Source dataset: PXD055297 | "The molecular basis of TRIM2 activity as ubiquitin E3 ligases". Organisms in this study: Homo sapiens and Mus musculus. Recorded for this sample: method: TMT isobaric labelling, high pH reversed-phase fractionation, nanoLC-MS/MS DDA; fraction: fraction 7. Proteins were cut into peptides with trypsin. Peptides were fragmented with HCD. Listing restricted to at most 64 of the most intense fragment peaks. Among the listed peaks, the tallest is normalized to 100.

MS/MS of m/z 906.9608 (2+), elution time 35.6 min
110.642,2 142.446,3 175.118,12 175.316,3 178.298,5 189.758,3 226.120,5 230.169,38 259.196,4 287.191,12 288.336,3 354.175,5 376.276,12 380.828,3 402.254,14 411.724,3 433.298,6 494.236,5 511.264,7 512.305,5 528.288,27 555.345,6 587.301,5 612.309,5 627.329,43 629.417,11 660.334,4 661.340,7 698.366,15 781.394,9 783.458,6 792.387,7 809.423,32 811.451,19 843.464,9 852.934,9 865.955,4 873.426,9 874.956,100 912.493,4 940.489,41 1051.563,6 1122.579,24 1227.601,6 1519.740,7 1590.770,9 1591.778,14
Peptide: [TMT6plex]-GPQDALEPM[Oxidation]TPQQR
Reliability: 99%
Modified residues: a TMT 6/10/11-plex tag on the N-terminus and oxidation on M9 | Chemical formula: C73[13C]4H126N21[15N]O26S | Monoisotopic mass: 1811.9039 Da | Error: +1.7 ppm | Intensity explained: 65% | Bonds covered: 8 of 13 | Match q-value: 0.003 | Order not fixed by the main ion series: P2-Q3, P8-T10, P11-Q13
Ion assignments: {"175.12": "y1", "230.17": "cleaved tag", "259.20": "a1", "287.19": "b1", "354.18": "internal PQQ", "511.26": "y4-NH3", "512.31": "b3", "528.29": "y4", "612.31": "y5-NH3", "627.33": "b4", "698.37": "b5", "783.46": "a6", "809.42": "y7-CH4SO", "811.45": "b6", "873.43": "y7", "874.96": "precursor-CH4SO^2", "912.49": "a7", "940.49": "b7"}